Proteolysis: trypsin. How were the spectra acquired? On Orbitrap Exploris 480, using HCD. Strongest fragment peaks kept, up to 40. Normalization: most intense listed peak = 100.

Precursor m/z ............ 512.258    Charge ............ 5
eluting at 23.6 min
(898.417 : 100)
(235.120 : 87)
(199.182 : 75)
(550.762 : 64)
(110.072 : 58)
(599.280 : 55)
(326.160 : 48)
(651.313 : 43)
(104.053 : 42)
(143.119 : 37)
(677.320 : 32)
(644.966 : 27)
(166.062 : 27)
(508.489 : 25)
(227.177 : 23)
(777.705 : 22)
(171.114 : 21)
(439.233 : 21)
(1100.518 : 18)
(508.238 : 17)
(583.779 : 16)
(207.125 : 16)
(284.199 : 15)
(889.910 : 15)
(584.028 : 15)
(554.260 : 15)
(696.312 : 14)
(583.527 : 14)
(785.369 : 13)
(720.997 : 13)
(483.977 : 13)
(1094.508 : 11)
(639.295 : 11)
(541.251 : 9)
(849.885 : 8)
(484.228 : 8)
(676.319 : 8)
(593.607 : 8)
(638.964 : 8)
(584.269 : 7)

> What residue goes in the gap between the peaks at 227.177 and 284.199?
Subtraction gives 57.022, which matches the residue mass of glycine (G) (57.021).

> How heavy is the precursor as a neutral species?
That works out to 2556.254 Da: (m/z − 1.00728) × 5.

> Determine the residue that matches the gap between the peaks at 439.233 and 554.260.
They sit 115.027 apart, and that matches aspartate (D) (residue mass 115.027).

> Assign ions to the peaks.
* 439.233 = y3 +YTR
* 554.260 = y4 +D
* 651.313 = y5 +P
* 326.160 = y5^2+
* 1100.518 = y9
* 550.762 = y9^2+
* 676.319 = y11^2+ +NH
* 785.369 = y13^2+ +AF
* 849.885 = y14^2+ +E
* 898.417 = y15^2+ +P
* 599.280 = y15^3+
* 644.966 = y16^3+ +H
* 677.320 = y17^3+ +P
* 720.997 = y18^3+ +M
* 777.705 = y20^3+ +GL
* 227.177 = b2 +IL
* 284.199 = b3 +G
* 889.910 = y15-NH3^2+
* 199.182 = a2
* 143.119 = internal-LG-CO
* 171.114 = internal-LG
* 207.125 = internal-PH-CO
* 235.120 = internal-PH
* 696.312 = internal-PEAFNH
* 104.053 = immonium M
* 110.072 = immonium H

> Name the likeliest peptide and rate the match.
1. ILGLMPHPEAFNHPTNHPDYTR, probability 99%

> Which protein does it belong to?
Phosphoribosylformylglycinamidine synthase (C3Y92_11965, A0A4P6HRH7, Solidesulfovibrio carbinolicus), residues 227 to 248.